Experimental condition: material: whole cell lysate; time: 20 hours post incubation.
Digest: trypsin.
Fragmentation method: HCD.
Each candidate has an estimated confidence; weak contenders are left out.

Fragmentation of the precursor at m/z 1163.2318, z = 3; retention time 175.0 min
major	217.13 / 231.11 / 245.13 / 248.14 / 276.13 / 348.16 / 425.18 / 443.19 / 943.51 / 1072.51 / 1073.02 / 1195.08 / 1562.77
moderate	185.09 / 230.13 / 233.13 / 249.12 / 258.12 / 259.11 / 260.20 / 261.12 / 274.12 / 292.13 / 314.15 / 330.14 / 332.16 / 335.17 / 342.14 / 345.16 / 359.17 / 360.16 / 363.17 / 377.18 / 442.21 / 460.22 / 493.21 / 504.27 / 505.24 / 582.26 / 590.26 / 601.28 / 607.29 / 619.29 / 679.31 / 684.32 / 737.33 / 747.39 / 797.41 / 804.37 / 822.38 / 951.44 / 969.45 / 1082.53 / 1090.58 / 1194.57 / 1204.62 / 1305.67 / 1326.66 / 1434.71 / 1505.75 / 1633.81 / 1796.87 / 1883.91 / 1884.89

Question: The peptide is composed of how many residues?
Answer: 31 residues in total.

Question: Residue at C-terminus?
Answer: Lysine, symbol K.

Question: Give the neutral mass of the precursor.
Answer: Taking the proton mass 1.00728 off the m/z and then multiplying by 3 gives 3486.674 Da.

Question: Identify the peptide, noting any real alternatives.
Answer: QFTTFAGSFIPFPYSYAGAETNFPVKDDEIK (prob. 99%)

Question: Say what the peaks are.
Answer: 260.20 = y2, 504.27 = y4, 619.29 = y5, 747.39 = y6, 943.51 = y8, 1090.58 = y9, 1204.62 = y10, 1305.67 = y11, 1434.71 = y12, 1505.75 = y13, 1562.77 = y14, 1633.81 = y15, 1796.87 = y16, 1883.91 = y17, 1072.51 = y19++, 1194.57 = y21++, 276.13 = b2, 377.18 = b3, 601.28 = y5-H2O, 258.12 = b2-H2O, 259.11 = b2-NH3, 359.17 = b3-H2O, 360.16 = b3-NH3, 460.22 = b4-H2O, 607.29 = b5-H2O, 679.31 = b6-NH3, 822.38 = b8-H2O, 969.45 = b9-H2O, 1082.53 = b10-H2O, 1326.66 = b12-H2O, 248.14 = a2, 217.13 = internal PF-CO, 231.11 = internal FT-H2O, 233.13 = internal PY-CO, 245.13 = internal PF, 249.12 = internal FT, 261.12 = internal PY, 274.12 = internal GSF-H2O, 292.13 = internal GSF, 330.14 = internal PYS-H2O, 345.16 = internal TNF-H2O, 348.16 = internal PYS, 363.17 = internal TNF, 505.24 = internal PFPY, 582.26 = internal PYSYA, 684.32 = internal PVKDDE, 1073.02 = y19++ M+1, 1195.08 = y21++ M+1

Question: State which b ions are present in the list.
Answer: b2 and b3.

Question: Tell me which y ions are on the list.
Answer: y2, y4, y5, y6, y8, y9, y10, y11, y12, y13, y14, y15, y16, y17, y19 and y21.